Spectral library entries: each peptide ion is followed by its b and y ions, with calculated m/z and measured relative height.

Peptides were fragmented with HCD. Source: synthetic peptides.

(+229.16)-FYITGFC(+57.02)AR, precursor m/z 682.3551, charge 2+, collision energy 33
175.119 65 y1
246.156 14 y2
377.239 94 b1
540.302 73 b2
553.255 8 y4
610.277 23 y5
653.386 55 b3
711.324 56 y6
754.434 32 b4
811.455 59 b5
824.408 46 y7
958.524 58 b6
987.472 100 y8
1118.554 26 b7

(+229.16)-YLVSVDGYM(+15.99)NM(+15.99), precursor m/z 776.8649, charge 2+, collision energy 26
166.053 21 y1
280.096 70 y2
393.234 9 b1
427.132 40 y3
506.318 16 b2
590.195 6 y4
605.386 55 b3
647.216 6 y5
692.418 35 b4
762.243 14 y6
791.486 55 b5
906.513 69 b6
948.344 6 y8
963.535 70 b7
1126.598 100 b8
1273.634 75 b9
1387.677 14 b10

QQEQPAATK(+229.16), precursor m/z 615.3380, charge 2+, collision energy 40
257.124 10 b2
358.729 7 y5²⁺
376.276 28 y1
386.167 11 b3
477.323 25 y2
548.361 29 y3
619.398 17 y4
716.450 100 y5
844.509 3 y6
973.552 5 y7

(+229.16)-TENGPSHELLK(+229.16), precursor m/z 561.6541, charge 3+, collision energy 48
331.218 33 b1
376.276 100 y1
434.776 1 y5²⁺
460.260 62 b2
476.738 7 b7²⁺
489.360 59 y2
541.259 6 b8²⁺
574.303 46 b3
602.444 37 y3
631.325 86 b4
728.378 9 b5
731.486 20 y4
815.410 41 b6
868.545 1 y5
955.577 1 y6

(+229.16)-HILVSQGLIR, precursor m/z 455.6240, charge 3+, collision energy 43
175.119 19 y1
184.118 5 b1²⁺
240.660 2 b2²⁺
288.203 4 y2
297.202 1 b3²⁺
367.229 100 b1
401.287 2 y3
458.309 15 y4
480.313 52 b2
586.367 6 y5
593.397 13 b3
673.399 22 y6
772.468 8 y7
885.552 1 y8

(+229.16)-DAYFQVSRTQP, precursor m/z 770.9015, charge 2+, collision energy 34
116.071 15 y1
345.197 100 b1
416.234 46 b2
579.298 62 b3
588.310 15 y5
598.807 46 y10²⁺
649.341 15 b9²⁺
687.378 15 y6
713.370 77 b10²⁺
726.366 46 b4
815.437 23 y7
854.425 62 b5
953.493 31 b6
962.505 31 y8
1040.525 15 b7
1125.569 23 y9
1196.606 62 y10

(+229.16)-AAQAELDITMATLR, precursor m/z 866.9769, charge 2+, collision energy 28
301.207 33 b1
372.244 33 b2
500.303 33 b3
805.460 100 y7
928.494 67 b7

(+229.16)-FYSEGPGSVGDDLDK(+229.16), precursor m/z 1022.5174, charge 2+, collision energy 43
376.276 100 y1
377.239 93 b1
491.303 15 y2
540.302 39 b2
604.387 24 y3
627.334 26 b3
719.414 14 y4
756.377 22 b4
813.398 14 b5
834.441 3 y5
891.462 10 y6
910.451 1 b6
967.472 4 b7
990.531 2 y7
1054.504 5 b8
1077.562 2 y8
1134.584 2 y9
1231.637 2 y10
1288.658 2 y11

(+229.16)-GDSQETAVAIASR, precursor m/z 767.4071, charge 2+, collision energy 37
175.119 92 y1
262.151 17 y2
287.192 20 b1
333.188 17 y3
402.219 100 b2
446.272 10 y4
489.251 17 b3
517.309 20 y5
616.378 11 y6
617.309 29 b4
687.415 12 y7
746.352 43 b5
788.462 32 y8
847.399 22 b6
917.505 14 y9
918.437 65 b7
1017.505 36 b8
1045.564 14 y10
1088.542 45 b9
1132.596 54 y11
1201.626 11 b10
1247.623 8 y12